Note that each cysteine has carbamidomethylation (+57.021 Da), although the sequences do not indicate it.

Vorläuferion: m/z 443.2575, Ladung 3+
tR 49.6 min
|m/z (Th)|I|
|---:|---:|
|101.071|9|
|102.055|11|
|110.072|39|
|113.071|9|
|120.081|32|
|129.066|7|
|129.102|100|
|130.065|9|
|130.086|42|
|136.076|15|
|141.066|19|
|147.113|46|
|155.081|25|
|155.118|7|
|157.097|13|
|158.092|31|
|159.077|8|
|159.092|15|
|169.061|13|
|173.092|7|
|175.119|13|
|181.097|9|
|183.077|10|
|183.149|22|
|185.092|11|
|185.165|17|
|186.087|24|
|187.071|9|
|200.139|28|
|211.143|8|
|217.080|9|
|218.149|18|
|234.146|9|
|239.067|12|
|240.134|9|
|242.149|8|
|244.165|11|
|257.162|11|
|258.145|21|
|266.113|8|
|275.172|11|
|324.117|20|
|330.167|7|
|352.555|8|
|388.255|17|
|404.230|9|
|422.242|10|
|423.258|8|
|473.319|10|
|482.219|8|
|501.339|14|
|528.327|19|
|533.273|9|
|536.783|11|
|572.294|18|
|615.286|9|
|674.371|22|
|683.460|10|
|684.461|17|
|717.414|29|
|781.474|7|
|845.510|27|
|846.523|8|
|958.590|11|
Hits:
#1 NASPLKSEILQK 0.99
Molecular formula: C58H102N16O19 | From protein: 3-isopropylmalate dehydrogenase (leuB, A0AAI8MR66) | Precursor neutral mass: 1326.751 Da
Identified fragments:
101.07: imm. Q
102.06: imm. E
129.10: y1-H2O
130.09: y1-NH3
147.11: y1
158.09: a2
169.06: b2-NH3
186.09: b2
257.16: y2-H2O
258.15: y2-NH3
275.17: y2
330.17: int(SEI)
352.56: y9³⁺
388.26: y3
423.26: y7²⁺
501.34: y4
528.33: y9²⁺
717.41: y6
845.51: y7
958.59: y8

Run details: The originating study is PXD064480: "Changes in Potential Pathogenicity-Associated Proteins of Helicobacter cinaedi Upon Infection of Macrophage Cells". Material from Helicobacter cinaedi CCUG 18818 = ATCC BAA-847 was analysed. The sample: strain: ATCC BAA-847. Digestion was done with trypsin. Mass spectrometer used: Q Exactive HF.